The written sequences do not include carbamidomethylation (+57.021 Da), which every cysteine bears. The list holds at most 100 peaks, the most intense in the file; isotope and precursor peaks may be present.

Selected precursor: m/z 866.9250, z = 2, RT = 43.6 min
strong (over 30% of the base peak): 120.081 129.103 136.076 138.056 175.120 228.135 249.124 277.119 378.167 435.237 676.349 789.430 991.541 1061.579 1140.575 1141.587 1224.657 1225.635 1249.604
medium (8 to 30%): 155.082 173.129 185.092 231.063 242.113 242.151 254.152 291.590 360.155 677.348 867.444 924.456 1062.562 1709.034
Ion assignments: y1 +R (175.120), y3 +PY (435.237), y9 (1061.579), b2 +FE (277.119), b3 +T (378.167), b3-H2O (360.155), a2 (249.124), internal-QV (228.135), internal-LQ (242.151), immonium F (120.081), immonium Y (136.076)
ID: FETMYAQSLQVPYR
Posterior probability: 90%
Mods: none
Theoretical neutral mass: 1731.8290 Da
Precursor error: +3.7 ppm
Bonds covered: 5 of 13
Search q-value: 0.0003
Source protein: ATP-dependent translocase ABCB1 (Abcb1b, P06795)
Species: Mus musculus
Precursor neutral mass: 1731.835 Da
Stretches of unproven order: F1-E2, M4-Y5, A6-V11, P12-Y13

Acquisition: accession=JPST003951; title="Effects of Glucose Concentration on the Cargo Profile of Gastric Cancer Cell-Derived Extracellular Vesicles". The sample analysed here came from Mus musculus. The sample: strain: GAN-KP gastric cancer cells; material: extracellular vesicles from conditioned medium. Peptides were produced with trypsin as the protease. Data acquired on Q Exactive.